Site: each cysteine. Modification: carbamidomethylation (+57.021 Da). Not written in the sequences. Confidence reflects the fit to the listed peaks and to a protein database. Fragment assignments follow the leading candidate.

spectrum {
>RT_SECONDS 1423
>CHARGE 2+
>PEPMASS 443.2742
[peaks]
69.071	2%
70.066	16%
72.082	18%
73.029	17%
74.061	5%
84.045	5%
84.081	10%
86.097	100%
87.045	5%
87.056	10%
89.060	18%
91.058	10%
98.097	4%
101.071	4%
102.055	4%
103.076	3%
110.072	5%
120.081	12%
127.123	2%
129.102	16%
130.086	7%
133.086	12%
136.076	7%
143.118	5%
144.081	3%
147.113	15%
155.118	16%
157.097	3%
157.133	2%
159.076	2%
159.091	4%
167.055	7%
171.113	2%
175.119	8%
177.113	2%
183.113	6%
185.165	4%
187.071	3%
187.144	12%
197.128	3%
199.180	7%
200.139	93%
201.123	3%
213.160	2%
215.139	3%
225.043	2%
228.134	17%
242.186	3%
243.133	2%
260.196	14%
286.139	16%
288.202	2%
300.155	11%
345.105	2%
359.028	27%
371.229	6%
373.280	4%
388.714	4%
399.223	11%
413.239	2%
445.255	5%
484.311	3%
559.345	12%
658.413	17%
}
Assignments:
y1	147.113
y2	260.196
y3	373.280
y5	559.345
y6	658.413
b2	228.134
y1-H2O	129.102
y1-NH3	130.086
y2-H2O	242.186
y4-H2O	484.311
a1	101.071
a2	200.139
internal-VG	157.097
internal-GE-CO	159.076
internal-GE	187.071
internal-EL-CO	215.139
internal-EL	243.133
internal-VGE	286.139
internal-GEL	300.155
internal-VGEL	399.223
internal-GELL	413.239
Imm-V	72.082
Imm-E-H2O	84.045
Imm-K-NH3	84.081
Imm-L/I	86.097
Imm-E	102.055
Candidate: QVVGELLK
Confidence in the match: 98%
Formula: C40H72N10O12
Theoretical neutral mass: 884.5331 Da
Precursor mass error: +0.8 ppm
Explained intensity: 60%
Bonds covered: 5 of 7
From protein: WD repeat-containing protein 35 (WDR35, Q9P2L0)
Protein positions: 583-590
Taxon: Homo sapiens
Neutral mass: 884.534 Da
Specificity: one end was not made by the enzyme
Order taken from the database: Q1-V2, G4-E5

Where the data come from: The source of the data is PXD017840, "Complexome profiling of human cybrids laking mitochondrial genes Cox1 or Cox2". Taxonomy: Homo sapiens. Experimental condition: run type: fraction series; strain: 143B osteosarcoma-derived cybrid; genotype: lacking mitochondrial MT-CO2 (Cox2); extract: blue-native gel slice, in-gel tryptic digest; fraction: 30. Peptides were generated by digestion with trypsin. The measurements used Q Exactive as the mass spectrometer and HCD for fragmentation.